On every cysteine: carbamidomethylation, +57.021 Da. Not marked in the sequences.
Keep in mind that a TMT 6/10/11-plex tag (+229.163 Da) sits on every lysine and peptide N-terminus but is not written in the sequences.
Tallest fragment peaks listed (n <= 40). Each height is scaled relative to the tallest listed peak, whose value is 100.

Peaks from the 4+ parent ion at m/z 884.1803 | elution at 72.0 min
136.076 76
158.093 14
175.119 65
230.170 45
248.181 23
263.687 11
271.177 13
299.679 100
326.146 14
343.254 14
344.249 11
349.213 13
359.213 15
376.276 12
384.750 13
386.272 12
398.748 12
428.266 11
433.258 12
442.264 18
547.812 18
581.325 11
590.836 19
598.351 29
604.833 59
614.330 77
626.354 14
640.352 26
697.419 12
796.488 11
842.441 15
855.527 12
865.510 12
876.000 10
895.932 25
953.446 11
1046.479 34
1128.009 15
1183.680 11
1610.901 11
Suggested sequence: RPDVVSPGGNAYGEDMTATCLRDLDYYLR - 0.99
Modifications: only the fixed ones; Formula: C149[13C]4H238N41[15N]O50S2; Precursor error: +0.1 ppm; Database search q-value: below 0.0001; Neutral mass: 3532.692 Da; Order taken from the database: P2-D3, P7-G9, G13-E14, M16-D23, L24-D25, Y26-L28
Fragment ions: imm Y (136.08), y1-NH3 (158.09), y1 (175.12), tag ion (230.17), y2-NH3 (271.18), b3(2+) (299.68), internal PGGN (326.15), b4(2+) (349.21), b1 (386.27), b5(2+) (398.75), b6-H2O(2+) (433.26), b6(2+) (442.26), b9(2+) (547.81), b3-NH3 (581.33), b3 (598.35), b10(2+) (604.83), y4 (614.33), b11(2+) (640.35), b4 (697.42), b5 (796.49), y6 (842.44), b6-H2O (865.51), y14(2+) (895.93), y15(2+) (953.45), y17(2+) (1046.48), y18(2+) (1128.01)

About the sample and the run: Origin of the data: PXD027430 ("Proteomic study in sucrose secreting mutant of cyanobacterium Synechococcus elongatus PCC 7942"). The origin of the sample is Synechococcus elongatus PCC 7942 = FACHB-805. Recorded for this sample: strain: PCC 7942. Proteolytic enzyme: trypsin. The data come from Q Exactive HF.